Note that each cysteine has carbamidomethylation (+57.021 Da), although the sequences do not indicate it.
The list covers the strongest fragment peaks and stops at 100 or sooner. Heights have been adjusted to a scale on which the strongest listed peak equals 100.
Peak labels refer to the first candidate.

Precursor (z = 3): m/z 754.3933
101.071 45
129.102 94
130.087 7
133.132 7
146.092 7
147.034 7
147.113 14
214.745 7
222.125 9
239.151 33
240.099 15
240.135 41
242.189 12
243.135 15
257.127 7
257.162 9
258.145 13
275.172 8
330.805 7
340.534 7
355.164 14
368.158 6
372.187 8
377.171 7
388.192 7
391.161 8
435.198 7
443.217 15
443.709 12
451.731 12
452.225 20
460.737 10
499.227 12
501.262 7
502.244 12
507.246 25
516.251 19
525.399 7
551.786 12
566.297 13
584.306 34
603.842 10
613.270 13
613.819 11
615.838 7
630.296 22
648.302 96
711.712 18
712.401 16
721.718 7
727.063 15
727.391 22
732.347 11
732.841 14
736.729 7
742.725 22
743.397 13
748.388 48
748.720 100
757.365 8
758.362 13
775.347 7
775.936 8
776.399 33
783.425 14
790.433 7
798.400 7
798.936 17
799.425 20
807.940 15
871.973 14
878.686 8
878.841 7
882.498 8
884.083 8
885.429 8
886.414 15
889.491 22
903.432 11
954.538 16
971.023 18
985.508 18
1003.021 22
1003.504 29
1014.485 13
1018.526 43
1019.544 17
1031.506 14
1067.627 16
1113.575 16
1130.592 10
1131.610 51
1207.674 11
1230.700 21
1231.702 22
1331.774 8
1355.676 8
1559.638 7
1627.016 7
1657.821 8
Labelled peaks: 147.113 is y_1; 275.172 is y_2; 648.302 is y_5; 776.399 is y_6; 889.491 is y_7; 1018.526 is y_8; 1131.610 is y_9; 566.297 is y_9^2; 1230.700 is y_10; 615.838 is y_10^2; 807.940 is y_13^2; 871.973 is y_14^2; 1003.021 is y_16^2; 711.712 is y_17^3; 257.162 is b_2; 372.187 is b_3; 388.192 is b_6^2; 903.432 is b_7; 452.225 is b_7^2; 1031.506 is b_8; 516.251 is b_8^2; 743.397 is b_12^2; 129.102 is y_1-H2O; 130.087 is y_1-NH3; 258.145 is y_2-NH3; 584.306 is y_5-CH4SO; 712.401 is y_6-CH4SO; 501.262 is y_8-NH3^2; 775.936 is y_13-CH4SO^2; 799.425 is y_13-NH3^2; 239.151 is b_2-H2O; 240.135 is b_2-NH3; 355.164 is b_3-NH3; 630.296 is b_5-NH3; 757.365 is b_6-H2O; 885.429 is b_7-H2O; 886.414 is b_7-NH3; 443.217 is b_7-H2O^2; 443.709 is b_7-NH3^2; 507.246 is b_8-H2O^2; 613.819 is b_10-NH3^2; 1355.676 is b_11-NH3; 798.936 is b_13-NH3^2; 101.071 is a_1; 1003.504 is a_8; 748.388 is precursor-H2O^3; 748.720 is precursor-NH3^3; 242.189 is int. LK; 243.135 is int. LE; 257.127 is int. QQ; 391.161 is int. DFQ; 1231.702 is y_10+i
Top hit: QKDFQQQQVLELKPM(ox)EQK (near certain, 99%)
Elemental formula: C98H161N27O32S
Precursor mass error: +2.6 ppm
Neutral mass: 2260.158 Da
Stretches of unproven order: P14-E16

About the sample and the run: Taxon: Homo sapiens. The sample was digested using trypsin. The fragmentation method was HCD.